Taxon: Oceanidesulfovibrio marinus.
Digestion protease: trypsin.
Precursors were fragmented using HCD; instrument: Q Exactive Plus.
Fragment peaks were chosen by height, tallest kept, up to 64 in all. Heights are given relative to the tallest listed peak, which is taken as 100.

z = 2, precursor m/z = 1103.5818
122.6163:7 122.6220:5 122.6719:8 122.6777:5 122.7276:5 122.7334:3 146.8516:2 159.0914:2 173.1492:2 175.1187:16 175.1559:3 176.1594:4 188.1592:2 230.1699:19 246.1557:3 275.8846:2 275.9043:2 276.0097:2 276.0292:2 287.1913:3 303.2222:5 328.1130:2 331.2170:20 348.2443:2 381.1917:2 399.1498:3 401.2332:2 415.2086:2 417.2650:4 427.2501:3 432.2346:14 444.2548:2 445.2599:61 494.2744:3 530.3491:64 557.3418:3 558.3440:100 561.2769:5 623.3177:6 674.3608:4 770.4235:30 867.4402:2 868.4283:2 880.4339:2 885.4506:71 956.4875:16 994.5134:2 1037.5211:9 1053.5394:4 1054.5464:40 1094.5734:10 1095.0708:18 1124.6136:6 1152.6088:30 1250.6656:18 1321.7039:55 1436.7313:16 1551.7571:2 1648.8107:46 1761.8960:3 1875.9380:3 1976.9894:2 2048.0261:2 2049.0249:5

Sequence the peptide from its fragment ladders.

At charge 2+, a precursor m/z of 1103.5818 gives a neutral mass of 2205.149 Da.

Reading the y ions from the C-terminus, with water plus a proton (19.018) as the start:
y1 175.1187: +156.1009 = R
y2 246.1557: +71.0370 = A
y3 432.2346: +186.0789 = W
y4 561.2769: +129.0423 = E
y5 674.3608: +113.0839 = L/I
y? 1054.5464: +380.1856 = a gap of unknown composition
y? 1250.6656: +196.1192 = a gap (could be P + V, in either order)
y? 1321.7039: +71.0383 = A
y? 1436.7313: +115.0274 = D
y? 1551.7571: +115.0258 = D
y? 1648.8107: +97.0536 = P
y? 1761.8960: +113.0853 = L/I
y? 1875.9380: +114.0420 = N
Last y -> MH+ (whole peptide): 330.22 = T with the terminal +229.16

Take a proton (1.007) as the start and read the b series from the N-terminus:
b1 331.2170: +330.2097 = T with the terminal +229.16
b2 445.2599: +114.0429 = N
b3 558.3440: +113.0841 = L/I
b5 770.4235: +212.0795 = a gap (could be D + P, in either order)
b6 885.4506: +115.0271 = D
b7 956.4875: +71.0369 = A
b8 1053.5394: +97.0519 = P
b9 1152.6088: +99.0694 = V

From these steps alone: [+229.1629]-TNLPDDAPV[380.1856 Da]LEWAR. L is written for L/I.

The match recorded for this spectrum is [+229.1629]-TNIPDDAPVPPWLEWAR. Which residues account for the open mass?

Gap 380.1856 -> PPW (380.185)
Peptide mass: 2205.142 Da (calculated).

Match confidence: 0.99
Annotation:
- 175.12: y1
- 246.16: y2
- 432.23: y3
- 561.28: y4
- 674.36: y5
- 1054.55: y8
- 1250.67: y10
- 1321.70: y11
- 1436.73: y12
- 1551.76: y13
- 1648.81: y14
- 1761.90: y15
- 1875.94: y16
- 331.22: b1
- 445.26: b2
- 558.34: b3
- 770.42: b5
- 885.45: b6
- 956.49: b7
- 1053.54: b8
- 1152.61: b9
- 415.21: y3-NH3
- 1037.52: y8-NH3
- 427.25: b2-H2O
- 867.44: b6-H2O
- 868.43: b6-NH3
- 303.22: a1
- 417.27: a2
- 530.35: a3
- 1124.61: a9
- 1094.57: prec-H2O++
- 1095.07: prec-NH3++
- 328.11: PDD internal
- 381.19: PPW internal
- 399.15: PDDA internal
- 494.27: PPWL internal
- 623.32: PPWLE internal
- 159.09: immonium W
- 230.17: cleaved tag